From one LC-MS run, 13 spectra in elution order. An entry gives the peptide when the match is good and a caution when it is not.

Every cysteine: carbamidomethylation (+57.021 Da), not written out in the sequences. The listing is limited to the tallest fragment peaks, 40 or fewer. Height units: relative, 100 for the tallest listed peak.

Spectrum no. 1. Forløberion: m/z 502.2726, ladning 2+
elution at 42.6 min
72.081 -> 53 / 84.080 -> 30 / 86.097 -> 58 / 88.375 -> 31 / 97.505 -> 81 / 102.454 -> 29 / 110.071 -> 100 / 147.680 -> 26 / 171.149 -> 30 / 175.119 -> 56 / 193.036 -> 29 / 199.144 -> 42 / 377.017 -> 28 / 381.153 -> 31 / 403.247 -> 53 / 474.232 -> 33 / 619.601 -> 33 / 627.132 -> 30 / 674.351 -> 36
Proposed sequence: unknown

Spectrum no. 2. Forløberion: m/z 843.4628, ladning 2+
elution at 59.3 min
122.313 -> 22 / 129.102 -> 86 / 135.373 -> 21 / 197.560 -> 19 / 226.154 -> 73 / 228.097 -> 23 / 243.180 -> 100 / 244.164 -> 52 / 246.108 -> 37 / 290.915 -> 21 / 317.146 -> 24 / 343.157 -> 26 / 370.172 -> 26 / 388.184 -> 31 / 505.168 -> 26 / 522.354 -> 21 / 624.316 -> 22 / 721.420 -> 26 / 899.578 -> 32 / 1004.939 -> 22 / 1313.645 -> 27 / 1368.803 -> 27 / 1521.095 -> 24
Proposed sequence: no peptide assigned

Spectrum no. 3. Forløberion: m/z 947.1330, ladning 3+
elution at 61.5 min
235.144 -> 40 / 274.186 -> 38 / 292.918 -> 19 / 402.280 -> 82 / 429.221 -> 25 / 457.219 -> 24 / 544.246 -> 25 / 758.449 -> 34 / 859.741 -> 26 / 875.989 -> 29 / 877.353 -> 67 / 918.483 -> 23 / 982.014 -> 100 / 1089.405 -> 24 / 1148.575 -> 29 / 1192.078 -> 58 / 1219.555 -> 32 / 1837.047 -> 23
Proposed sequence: no confident match

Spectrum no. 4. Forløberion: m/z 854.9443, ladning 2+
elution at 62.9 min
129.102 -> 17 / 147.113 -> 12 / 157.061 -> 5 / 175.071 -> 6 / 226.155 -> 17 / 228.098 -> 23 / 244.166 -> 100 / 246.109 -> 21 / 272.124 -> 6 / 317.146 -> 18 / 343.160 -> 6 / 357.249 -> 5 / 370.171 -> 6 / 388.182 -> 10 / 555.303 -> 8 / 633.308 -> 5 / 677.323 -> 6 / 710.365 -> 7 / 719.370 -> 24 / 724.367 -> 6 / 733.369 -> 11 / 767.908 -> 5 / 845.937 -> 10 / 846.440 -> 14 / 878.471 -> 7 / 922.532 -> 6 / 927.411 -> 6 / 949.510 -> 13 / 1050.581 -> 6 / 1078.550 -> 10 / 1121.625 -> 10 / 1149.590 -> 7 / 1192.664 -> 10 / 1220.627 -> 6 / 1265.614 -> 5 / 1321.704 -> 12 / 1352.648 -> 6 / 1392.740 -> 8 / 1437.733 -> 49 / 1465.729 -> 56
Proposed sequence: ALAADIKM(ox)TEEYLPK
Confidence: 0.50
Fragment annotation:
ion	m/z
y2	244.166
b13	1465.729
a13	1437.733
y1-H2O	129.102
y2-H2O	226.155
precursor-NH3++	846.440
y1	147.113
b13++	733.369
precursor-H2O++	845.937
b6	555.303
b12	1352.648
b13-H2O++	724.367
y3	357.249

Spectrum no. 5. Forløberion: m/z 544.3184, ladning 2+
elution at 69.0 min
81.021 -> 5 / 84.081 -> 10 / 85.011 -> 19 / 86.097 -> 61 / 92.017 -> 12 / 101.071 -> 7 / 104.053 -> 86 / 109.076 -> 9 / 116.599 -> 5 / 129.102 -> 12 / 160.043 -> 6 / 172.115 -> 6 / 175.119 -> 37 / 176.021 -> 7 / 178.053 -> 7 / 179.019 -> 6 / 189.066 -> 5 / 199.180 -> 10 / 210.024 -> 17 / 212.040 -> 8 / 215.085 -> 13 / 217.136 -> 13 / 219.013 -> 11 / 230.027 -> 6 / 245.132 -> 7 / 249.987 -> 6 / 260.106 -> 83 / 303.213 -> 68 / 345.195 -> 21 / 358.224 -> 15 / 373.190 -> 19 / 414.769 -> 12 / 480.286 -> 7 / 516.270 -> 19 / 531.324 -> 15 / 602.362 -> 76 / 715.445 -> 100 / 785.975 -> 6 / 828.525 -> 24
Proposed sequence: AGMIIAIDKR
Confidence: 0.99
Modified residues: none
Formula: C47H86N14O13S
Monoisotopic mass: 1086.6219 Da
Precursor error: +0.3 ppm
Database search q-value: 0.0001
Fragment annotation:
ion	m/z
y6	715.445
immonium M	104.053
b3	260.106
y5	602.362
y2	303.213
immonium L/I	86.097
y1	175.119
y7	828.525
a4	345.195
b4	373.190
y6++	358.224
y4	531.324
internal MI-CO	217.136
y7++	414.769
immonium K-NH3	84.081
internal MI	245.132
y8++	480.286
a2	101.071

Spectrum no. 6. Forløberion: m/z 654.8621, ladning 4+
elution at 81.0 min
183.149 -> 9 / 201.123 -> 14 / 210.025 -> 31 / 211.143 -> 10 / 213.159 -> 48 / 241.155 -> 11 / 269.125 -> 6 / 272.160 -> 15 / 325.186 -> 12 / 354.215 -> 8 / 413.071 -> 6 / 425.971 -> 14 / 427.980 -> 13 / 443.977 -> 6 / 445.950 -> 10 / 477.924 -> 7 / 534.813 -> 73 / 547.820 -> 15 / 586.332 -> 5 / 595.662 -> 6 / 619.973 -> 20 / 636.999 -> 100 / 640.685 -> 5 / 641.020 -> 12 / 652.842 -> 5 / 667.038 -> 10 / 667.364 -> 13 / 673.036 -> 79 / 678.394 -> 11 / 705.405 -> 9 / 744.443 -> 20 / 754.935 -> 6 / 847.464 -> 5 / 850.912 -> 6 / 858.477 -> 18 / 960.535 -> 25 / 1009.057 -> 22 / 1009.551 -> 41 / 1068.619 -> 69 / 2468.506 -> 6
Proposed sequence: SIAAGSLPPEANVAAVRPVPGKHYSK
Confidence: 0.90
Modified residues: none
Formula: C117H190N34O34
Monoisotopic mass: 2615.4184 Da
Precursor error: +0.4 ppm
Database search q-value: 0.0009
Protein match: Uncharacterized protein (C3747_31g204, A0A2V2X3S7)
Residues: 44-69
Taxon: Trypanosoma cruzi
Fragment annotation:
ion	m/z
y19+++	673.036
y19++ iso1	1009.551
y18++	960.535
y19++	1009.057
b3	272.160
b2	201.123
b4-H2O	325.186
y18+++ iso1	641.020
y13++	705.405
y14++	754.935
y16++	847.464
y18+++	640.685

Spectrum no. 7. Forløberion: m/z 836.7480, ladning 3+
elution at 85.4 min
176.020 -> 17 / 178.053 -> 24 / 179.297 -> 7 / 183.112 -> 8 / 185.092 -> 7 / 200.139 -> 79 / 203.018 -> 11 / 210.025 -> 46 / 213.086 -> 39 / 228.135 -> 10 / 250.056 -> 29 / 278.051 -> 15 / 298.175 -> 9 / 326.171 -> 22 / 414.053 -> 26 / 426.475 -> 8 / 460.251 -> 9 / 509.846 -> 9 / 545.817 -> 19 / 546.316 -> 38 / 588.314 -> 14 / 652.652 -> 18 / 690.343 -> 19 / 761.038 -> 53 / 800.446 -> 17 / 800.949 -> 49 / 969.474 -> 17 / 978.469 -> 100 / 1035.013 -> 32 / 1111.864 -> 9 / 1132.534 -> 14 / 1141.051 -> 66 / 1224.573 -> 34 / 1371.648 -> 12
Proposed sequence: NIPDLPSNASKFPHEYHTPTSR
Confidence: 0.90
Modified residues: none
Formula: C111H166N32O35
Monoisotopic mass: 2507.2193 Da
Precursor error: +1.1 ppm
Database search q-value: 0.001
Fragment annotation:
ion	m/z
y17++	978.469
a2	200.139
y20++	1141.051
y20+++	761.038
internal PD	213.086
y10	1224.573
y18++	1035.013
internal IPD	326.171
y17-H2O++	969.474
y20-NH3++	1132.534
y11	1371.648
b2	228.135
internal LPS	298.175
y4	460.251
internal PS	185.092

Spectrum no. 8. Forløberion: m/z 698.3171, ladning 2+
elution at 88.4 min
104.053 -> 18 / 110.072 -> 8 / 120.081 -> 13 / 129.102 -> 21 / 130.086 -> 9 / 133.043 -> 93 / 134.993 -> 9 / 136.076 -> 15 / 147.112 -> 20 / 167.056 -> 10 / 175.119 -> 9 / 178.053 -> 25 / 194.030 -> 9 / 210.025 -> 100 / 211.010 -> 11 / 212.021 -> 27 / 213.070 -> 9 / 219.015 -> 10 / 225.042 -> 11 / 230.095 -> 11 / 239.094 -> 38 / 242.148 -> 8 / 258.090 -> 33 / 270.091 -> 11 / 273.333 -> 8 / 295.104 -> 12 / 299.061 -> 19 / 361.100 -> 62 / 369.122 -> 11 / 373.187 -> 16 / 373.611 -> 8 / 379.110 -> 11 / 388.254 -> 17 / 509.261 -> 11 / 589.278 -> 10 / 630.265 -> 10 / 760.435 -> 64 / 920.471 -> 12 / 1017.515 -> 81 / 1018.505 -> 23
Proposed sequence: MSCPCPFQLQK
Confidence: 0.95
Modified residues: only the fixed ones
Formula: C59H94N16O17S3
Monoisotopic mass: 1394.6145 Da
Precursor error: +3.7 ppm
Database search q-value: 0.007
Fragment annotation:
ion	m/z
immonium C(cam)	133.043
y8	1017.515
y6	760.435
b3-H2O	361.100
y1-H2O	129.102
y1	147.112
immonium M	104.053
y3	388.254
internal PFQ	373.187
immonium F	120.081
y7	920.471
b3	379.110
y8++	509.261
internal PCPFQ	630.265
y9++	589.278
y1-NH3	130.086

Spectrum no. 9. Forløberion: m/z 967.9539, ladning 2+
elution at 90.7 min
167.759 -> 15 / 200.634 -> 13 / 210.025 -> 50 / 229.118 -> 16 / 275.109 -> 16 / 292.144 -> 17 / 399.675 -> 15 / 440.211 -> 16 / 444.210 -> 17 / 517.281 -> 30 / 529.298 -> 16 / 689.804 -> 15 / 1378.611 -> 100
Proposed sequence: VEGSALPSSSDVSSDPLCK
Confidence: 0.60
Fragment annotation:
ion	m/z
y13	1378.611
y4	517.281
b5	444.210
b2	229.118
y13++	689.804

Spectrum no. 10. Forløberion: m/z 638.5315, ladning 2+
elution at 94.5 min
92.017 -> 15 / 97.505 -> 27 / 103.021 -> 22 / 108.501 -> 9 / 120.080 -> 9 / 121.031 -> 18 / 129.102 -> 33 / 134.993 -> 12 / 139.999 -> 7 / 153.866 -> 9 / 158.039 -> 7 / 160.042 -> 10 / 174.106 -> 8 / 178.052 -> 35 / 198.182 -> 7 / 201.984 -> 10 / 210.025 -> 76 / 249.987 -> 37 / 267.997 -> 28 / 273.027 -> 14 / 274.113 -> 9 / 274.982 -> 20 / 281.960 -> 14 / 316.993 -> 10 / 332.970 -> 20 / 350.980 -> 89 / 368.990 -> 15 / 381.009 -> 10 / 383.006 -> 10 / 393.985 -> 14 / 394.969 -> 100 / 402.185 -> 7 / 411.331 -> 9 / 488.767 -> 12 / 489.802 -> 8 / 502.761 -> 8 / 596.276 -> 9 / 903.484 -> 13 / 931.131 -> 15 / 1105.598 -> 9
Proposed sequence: no reliable match

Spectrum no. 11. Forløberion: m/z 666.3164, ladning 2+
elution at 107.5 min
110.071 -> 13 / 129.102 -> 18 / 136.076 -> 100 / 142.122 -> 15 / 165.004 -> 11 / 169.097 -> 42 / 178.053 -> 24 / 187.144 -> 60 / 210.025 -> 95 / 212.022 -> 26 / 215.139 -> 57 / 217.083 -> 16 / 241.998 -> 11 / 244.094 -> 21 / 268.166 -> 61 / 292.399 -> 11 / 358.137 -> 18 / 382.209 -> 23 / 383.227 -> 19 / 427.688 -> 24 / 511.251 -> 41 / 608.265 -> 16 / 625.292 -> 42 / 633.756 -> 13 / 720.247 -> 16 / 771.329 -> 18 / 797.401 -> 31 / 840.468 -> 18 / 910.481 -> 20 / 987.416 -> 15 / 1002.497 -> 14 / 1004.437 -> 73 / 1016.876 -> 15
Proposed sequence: no confident match

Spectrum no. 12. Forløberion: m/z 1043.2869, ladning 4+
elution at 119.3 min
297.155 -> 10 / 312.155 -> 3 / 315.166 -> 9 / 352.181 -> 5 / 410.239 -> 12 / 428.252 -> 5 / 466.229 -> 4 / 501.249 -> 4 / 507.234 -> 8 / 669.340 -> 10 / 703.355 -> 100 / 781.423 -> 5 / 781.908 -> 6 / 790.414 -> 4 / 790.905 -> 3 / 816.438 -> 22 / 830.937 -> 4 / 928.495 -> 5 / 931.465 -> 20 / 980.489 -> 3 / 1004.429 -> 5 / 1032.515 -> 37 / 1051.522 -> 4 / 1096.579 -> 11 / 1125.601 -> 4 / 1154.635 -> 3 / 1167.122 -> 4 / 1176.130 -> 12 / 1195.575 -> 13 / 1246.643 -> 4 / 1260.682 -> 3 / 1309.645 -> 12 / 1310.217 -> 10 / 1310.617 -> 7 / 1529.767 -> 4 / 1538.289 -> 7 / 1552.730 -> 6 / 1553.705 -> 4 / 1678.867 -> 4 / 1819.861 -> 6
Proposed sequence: VQSIPKQM(ox)PAPDVATVAATSKLTPAVNENYTDIPVSNMR
Confidence: 0.90
Modified residues: oxidation on M8
Formula: C180H297N49O60S2
Monoisotopic mass: 4169.1137 Da
Precursor error: +1.2 ppm
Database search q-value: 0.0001
Fragment annotation:
ion	m/z
y6	703.355
y9	1032.515
y7	816.438
y8	931.465
y10	1195.575
b4-H2O	410.239
b23++	1176.130
b10	1096.579
b3-H2O	297.155
internal PKQM(ox)PA	669.340
b3	315.166
y4	507.234
y16	1819.861
y13	1552.730
b15-NH3++	781.908
b8	928.495
y6++	352.181
b4	428.252
b23-H2O++	1167.122
internal PKQM(ox)	501.249
y8++	466.229
b16-H2O++	830.937
y23++	1246.643
b22++	1125.601
b15++	790.414
b16	1678.867
internal PDV	312.155

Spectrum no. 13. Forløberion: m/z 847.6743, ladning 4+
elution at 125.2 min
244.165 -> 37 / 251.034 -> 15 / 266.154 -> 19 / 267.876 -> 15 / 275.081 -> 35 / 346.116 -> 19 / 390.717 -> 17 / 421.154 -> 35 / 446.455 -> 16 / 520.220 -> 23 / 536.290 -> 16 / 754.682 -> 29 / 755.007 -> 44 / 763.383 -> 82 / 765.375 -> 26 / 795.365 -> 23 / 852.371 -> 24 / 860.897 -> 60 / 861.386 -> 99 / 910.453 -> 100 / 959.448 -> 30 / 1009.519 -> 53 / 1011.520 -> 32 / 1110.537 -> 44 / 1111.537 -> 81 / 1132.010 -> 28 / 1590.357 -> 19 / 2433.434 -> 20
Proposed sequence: not identified

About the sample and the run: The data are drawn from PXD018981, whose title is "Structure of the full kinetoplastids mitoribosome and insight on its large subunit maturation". The study's record names Leishmania tarentolae and Trypanosoma cruzi cruzi. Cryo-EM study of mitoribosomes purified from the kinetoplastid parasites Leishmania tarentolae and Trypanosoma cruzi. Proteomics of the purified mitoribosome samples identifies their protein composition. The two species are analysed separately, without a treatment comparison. The digestion used trypsin. The mass spectrometer was Q Exactive.